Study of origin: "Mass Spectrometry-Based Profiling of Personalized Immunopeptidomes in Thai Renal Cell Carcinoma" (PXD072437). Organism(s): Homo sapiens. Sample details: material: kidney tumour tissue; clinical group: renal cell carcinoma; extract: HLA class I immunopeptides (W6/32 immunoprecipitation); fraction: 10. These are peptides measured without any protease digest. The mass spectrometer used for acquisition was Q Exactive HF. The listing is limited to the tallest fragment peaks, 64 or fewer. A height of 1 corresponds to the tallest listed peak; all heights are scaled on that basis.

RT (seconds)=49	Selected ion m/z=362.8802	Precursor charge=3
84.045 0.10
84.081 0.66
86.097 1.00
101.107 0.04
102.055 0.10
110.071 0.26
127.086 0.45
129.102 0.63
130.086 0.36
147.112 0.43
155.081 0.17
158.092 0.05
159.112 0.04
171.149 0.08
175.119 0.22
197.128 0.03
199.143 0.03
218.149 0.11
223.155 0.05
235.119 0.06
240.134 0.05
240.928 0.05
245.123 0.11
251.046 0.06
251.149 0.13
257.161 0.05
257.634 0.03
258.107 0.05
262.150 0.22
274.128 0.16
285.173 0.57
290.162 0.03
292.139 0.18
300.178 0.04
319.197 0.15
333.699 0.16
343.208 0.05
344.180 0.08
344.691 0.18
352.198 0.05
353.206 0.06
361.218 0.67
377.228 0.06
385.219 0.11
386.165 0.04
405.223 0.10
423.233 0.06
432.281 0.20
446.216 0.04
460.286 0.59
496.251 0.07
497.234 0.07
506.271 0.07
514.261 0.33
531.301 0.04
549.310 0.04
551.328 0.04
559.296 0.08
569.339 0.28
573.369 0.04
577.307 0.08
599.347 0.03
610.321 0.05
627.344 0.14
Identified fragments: y1 at 175.119; y2 at 262.150; y3 at 361.218; y4 at 460.286; y5 at 573.369; b2 at 257.161; b3 at 385.219; b4 at 514.261; b4++ at 257.634; b5 at 627.344; y1-NH3 at 158.092; y2-NH3 at 245.123; y3-H2O at 343.208; b2-NH3 at 240.134; b4-H2O at 496.251; b4-NH3 at 497.234; b5-NH3 at 610.321; a1 at 101.107; a5 at 599.347; int. QQE at 386.165; E-H2O immonium at 84.045; K-NH3 immonium at 84.081; L/I immonium at 86.097; E immonium at 102.055
Suggested sequence: KQQEIVVSR
How sure: confident, 99%
Calculated mass: 1085.6193 Da; Explained intensity: 46%; Cleavages seen: 7 of 8; Species: Homo sapiens; Measured neutral mass: 1085.619 Da